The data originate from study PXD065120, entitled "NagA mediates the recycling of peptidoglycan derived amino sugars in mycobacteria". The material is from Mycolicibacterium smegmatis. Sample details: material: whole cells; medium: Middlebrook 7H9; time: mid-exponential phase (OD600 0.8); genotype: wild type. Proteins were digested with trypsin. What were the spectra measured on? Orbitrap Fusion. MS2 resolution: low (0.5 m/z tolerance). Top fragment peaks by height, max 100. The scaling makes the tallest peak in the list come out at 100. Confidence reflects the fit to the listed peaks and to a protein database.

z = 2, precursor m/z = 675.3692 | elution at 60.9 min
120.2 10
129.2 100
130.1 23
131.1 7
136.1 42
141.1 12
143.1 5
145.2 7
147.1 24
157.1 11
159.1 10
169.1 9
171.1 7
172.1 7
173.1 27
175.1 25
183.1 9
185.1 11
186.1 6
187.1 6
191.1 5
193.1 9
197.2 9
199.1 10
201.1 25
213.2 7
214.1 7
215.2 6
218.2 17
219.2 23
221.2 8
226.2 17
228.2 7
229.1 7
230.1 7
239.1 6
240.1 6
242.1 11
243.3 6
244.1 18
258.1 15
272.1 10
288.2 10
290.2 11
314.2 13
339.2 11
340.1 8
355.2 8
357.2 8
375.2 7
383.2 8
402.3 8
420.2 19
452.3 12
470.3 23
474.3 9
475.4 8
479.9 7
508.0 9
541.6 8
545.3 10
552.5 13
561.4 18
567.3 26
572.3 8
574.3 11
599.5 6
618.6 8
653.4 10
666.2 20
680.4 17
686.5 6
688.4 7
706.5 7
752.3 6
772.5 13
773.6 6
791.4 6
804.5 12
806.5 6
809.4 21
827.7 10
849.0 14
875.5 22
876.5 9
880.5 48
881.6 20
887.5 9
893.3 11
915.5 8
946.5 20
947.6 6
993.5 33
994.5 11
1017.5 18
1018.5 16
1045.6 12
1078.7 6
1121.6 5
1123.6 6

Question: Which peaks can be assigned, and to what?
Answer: y1 +K at 147.1, y4 +GSE at 420.2, y5 +F at 567.3, y6 +L at 680.4, y7 +E at 809.4, y8 +A at 880.5, y9 +L at 993.5, y10 +K at 1121.6, y10(2+) at 561.4, b2 +LD at 229.1, b3 +K at 357.2, b4 +L at 470.3, y1-18 at 129.2, y2-18 at 258.1, y4-18 at 402.3, y7-18 at 791.4, b3-18 at 339.2, b4-18 at 452.3, b6-17 at 653.4, a2 at 201.1, immonium F at 120.2, y8 13C at 881.6, y9 13C at 994.5

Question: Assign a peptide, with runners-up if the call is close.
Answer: LDKLAELFGSEK - 0.99

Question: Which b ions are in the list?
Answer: b2, b3 and b4.

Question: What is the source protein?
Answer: Ribosome-binding ATPase YchF (ychF, A0R2T0), residues 51 to 62.

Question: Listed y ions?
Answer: y1, y4, y5, y6, y7, y8, y9 and y10.